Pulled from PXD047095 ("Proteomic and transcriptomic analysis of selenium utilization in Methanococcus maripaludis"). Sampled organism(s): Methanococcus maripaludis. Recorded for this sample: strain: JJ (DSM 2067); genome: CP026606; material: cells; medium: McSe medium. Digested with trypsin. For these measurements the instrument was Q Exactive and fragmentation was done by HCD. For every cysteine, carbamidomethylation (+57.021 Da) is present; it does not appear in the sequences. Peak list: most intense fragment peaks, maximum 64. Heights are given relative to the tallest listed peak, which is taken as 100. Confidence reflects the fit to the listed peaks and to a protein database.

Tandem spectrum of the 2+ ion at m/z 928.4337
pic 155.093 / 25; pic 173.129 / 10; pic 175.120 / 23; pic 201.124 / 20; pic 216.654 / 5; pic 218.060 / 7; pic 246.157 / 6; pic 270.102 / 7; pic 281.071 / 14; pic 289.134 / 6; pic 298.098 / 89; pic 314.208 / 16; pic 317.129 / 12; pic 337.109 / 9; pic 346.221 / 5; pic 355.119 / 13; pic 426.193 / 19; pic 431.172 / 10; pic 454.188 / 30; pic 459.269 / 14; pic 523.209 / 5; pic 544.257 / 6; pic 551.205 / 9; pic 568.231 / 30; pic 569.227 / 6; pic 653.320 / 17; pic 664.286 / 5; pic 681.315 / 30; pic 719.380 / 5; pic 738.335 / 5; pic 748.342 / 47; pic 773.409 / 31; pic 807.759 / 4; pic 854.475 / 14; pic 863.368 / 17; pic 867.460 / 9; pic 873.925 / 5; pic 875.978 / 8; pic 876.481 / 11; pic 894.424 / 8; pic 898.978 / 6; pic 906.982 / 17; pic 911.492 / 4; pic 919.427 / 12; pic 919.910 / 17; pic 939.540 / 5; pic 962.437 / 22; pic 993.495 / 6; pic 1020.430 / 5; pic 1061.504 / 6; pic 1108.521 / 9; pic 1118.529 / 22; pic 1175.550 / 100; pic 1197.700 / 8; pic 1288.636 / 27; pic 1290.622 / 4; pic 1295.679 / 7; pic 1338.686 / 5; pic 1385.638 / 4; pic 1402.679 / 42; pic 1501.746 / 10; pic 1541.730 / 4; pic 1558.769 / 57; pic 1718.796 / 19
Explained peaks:
m/z 175.120: y1
m/z 218.060: internal CG
m/z 246.157: y2
m/z 270.102: a2
m/z 298.098: b2
m/z 317.129: internal CGV
m/z 337.109: b3-H2O
m/z 355.119: b3
m/z 426.193: a4
m/z 431.172: internal CGVN
m/z 454.188: b4
m/z 459.269: y4
m/z 551.205: b5-NH3
m/z 568.231: b5
m/z 653.320: a6
m/z 664.286: b6-NH3
m/z 681.315: b6
m/z 738.335: b7
m/z 748.342: y6
m/z 863.368: y7
m/z 894.424: b9
m/z 919.427: prec-H2O^2
m/z 962.437: y8
m/z 993.495: b10
m/z 1061.504: y9
m/z 1108.521: b11
m/z 1118.529: y10
m/z 1175.550: y11
m/z 1288.636: y12
m/z 1402.679: y13
m/z 1501.746: y14
m/z 1541.730: y15-NH3
m/z 1558.769: y15
m/z 1718.796: y16
Peptide: HCGVNIGGVVDCENVAR
Reliability: 99%
Modifications: only the fixed ones
Formula: C74H122N26O26S2
Matched intensity: 72%
Specificity: one end was not made by the enzyme
Stretches of unproven order: C12-E13, N14-V15